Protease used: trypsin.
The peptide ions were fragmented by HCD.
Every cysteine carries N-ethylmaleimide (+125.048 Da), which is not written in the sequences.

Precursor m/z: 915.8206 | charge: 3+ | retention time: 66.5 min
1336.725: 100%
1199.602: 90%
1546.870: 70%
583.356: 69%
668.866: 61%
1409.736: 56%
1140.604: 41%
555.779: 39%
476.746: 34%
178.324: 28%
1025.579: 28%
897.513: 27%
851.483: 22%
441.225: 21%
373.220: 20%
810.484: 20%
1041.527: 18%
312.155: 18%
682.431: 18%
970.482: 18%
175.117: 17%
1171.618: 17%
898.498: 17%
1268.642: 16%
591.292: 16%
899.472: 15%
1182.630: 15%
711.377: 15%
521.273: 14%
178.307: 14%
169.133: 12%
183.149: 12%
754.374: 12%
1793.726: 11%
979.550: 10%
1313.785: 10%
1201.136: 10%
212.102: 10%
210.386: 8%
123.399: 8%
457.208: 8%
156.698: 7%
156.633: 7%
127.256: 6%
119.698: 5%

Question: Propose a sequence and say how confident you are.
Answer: RPASAIDTSAASAPLPVDGASGAVPLPTR (confidence 0.99)

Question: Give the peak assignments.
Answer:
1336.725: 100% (y14)
1199.602: 90% (b13)
1546.870: 70% (y16)
583.356: 69% (y5)
668.866: 61% (y14^2+)
1409.736: 56% (b15)
1140.604: 41% (y12)
555.779: 39% (b12-H2O^2+)
476.746: 34% (b10-H2O^2+)
178.324: 28% (?)
1025.579: 28% (y11)
897.513: 27% (y9)
851.483: 22% (?)
441.225: 21% (b9-H2O^2+)
373.220: 20% (y3)
810.484: 20% (y8)
1041.527: 18% (b11)
312.155: 18% (internal PVD)
682.431: 18% (y6)
970.482: 18% (b10)
175.117: 17% (y1)
1171.618: 17% (?)
898.498: 17% (?)
1268.642: 16% (?)
591.292: 16% (b13-H2O^2+)
899.472: 15% (b9)
1182.630: 15% (?)
711.377: 15% (b7)
521.273: 14% (b11^2+)
178.307: 14% (?)
169.133: 12% (?)
183.149: 12% (?)
754.374: 12% (?)
1793.726: 11% (?)
979.550: 10% (?)
1313.785: 10% (?)
1201.136: 10% (?)
212.102: 10% (?)
210.386: 8% (?)
123.399: 8% (?)
457.208: 8% (?)
156.698: 7% (?)
156.633: 7% (?)
127.256: 6% (?)
119.698: 5% (?)